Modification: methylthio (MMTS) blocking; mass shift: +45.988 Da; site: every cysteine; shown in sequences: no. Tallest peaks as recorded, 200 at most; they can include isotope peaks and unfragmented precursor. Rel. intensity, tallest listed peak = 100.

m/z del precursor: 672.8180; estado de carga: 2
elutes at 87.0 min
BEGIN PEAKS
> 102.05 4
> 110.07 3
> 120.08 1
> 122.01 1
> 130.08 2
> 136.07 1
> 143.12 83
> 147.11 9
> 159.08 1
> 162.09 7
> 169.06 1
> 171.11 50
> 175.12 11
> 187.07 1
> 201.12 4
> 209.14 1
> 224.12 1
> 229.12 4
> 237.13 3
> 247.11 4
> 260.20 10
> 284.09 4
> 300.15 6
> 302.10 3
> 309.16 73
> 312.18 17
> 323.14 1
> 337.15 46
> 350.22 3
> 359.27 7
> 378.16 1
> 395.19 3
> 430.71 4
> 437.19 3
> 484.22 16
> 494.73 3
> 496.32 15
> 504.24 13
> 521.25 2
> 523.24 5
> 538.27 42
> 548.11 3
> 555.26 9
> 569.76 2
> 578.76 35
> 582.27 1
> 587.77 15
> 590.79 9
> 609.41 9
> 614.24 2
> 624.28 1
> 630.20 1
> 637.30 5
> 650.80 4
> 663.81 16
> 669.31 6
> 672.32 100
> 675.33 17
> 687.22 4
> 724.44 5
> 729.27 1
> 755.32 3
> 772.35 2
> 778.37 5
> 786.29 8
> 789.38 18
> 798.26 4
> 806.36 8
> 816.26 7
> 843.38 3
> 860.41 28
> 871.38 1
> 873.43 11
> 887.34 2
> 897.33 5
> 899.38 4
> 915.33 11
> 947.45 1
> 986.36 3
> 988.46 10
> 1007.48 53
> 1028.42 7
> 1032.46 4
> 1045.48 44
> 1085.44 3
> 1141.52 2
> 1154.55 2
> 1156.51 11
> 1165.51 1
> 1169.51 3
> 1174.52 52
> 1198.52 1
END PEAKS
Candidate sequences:
#1 AVEGDCDIHVLK, very high, 99%
Theoretical neutral mass: 1343.6214 Da | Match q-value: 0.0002 | Protein's organism: Bos taurus | Precursor neutral mass: 1343.621 Da | Cleavage: one end was not made by the enzyme
Fragment matches: {"147.11": "y(1)", "260.20": "y(2)", "359.27": "y(3)", "496.32": "y(4)", "609.41": "y(5)", "724.44": "y(6)", "873.43": "y(7)", "988.46": "y(8)", "494.73": "y(8)++", "1045.48": "y(9)", "523.24": "y(9)++", "1174.52": "y(10)", "587.77": "y(10)++", "637.30": "y(11)++", "171.11": "b(2)", "300.15": "b(3)", "986.36": "b(9)", "1085.44": "b(10)", "1198.52": "b(11)", "130.08": "y(1)-NH3", "1156.51": "y(10)-H2O", "578.76": "y(10)-H2O++", "143.12": "a(2)", "663.81": "precursor-H2O++", "169.06": "int(EG-H2O)", "187.07": "int(EG)", "209.14": "int(HV-CO)", "229.12": "int(VE)", "237.13": "int(HV)", "284.09": "int(EGD-H2O)", "302.10": "int(EGD)", "350.22": "int(IHV)", "102.05": "imm. E", "110.07": "imm. H"}

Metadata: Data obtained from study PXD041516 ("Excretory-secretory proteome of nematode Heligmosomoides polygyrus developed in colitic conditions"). The sample was sourced from Heligmosomoides polygyrus bakeri. Conditions of this sample: material: excretory-secretory products; time: L4 stage (6 days post infection). The peptides result from digestion with trypsin. Acquisition instrument: LTQ Orbitrap Elite.